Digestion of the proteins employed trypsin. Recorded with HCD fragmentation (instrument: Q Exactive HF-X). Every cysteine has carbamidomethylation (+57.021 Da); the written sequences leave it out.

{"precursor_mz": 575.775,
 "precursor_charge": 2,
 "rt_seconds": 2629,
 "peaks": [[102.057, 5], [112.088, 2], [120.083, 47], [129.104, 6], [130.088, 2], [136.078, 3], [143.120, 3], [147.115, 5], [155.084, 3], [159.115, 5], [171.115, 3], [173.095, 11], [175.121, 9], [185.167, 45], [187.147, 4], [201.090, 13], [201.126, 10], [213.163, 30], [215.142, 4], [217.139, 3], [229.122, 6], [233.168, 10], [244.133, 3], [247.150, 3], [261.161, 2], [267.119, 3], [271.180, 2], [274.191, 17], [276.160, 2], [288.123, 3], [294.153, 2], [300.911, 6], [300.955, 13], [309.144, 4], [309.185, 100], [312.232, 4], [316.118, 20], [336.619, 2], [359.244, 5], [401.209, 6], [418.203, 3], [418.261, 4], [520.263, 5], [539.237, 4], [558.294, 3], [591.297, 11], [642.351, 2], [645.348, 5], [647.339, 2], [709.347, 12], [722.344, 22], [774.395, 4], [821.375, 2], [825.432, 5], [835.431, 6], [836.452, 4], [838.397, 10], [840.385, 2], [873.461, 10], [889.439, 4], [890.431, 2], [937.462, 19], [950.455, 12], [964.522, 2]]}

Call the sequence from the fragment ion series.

Taking the precursor at m/z 575.775 with its charge of 2+, we get a neutral mass of 1149.535 Da.

The y series is read from the C-terminus and starts from water plus a proton (19.018):
y1 175.121: +156.103 = R
y2 274.191: +99.070 = V
y4 520.263: +246.072 = a gap (could be D + M, in either order)
y5 591.297: +71.034 = A
y6 722.344: +131.047 = M
y7 835.431: +113.087 = L/I
y8 950.455: +115.024 = D
Last y ion to whole peptide (MH+): 200.09 = a gap (could be A + E, in either order)

b series | from N-terminus | start H+ (1.007):
b2 201.090: +200.083 = a gap (could be A + E, in either order)
b3 316.118: +115.028 = D

That gives [gap 200.083]DLMA[gap 246.072]VR; these steps do not settle the rest. Each L may be isoleucine.

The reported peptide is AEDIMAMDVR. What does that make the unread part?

AE weighs 200.080, for the gap of 200.083.
MD weighs 246.067, for the gap of 246.072.
Its calculated mass is 1149.516 Da, and the precursor gives 1149.535.

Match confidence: 99%
Peaks accounted for:
- E immonium, 102.057
- R-NH3 immonium, 112.088
- a2, 173.095
- y1, 175.121
- b2, 201.090
- y2, 274.191
- a3, 288.123
- b3, 316.118
- y4, 520.263
- y5, 591.297
- y6, 722.344
- y7, 835.431
- y8, 950.455
Likely co-fragmented peptide: VIVEGINM(+15.99)MK (2+), giving y1 147.115, b2 213.163, b3 312.232, y4 539.237, y6 709.347, y8 937.462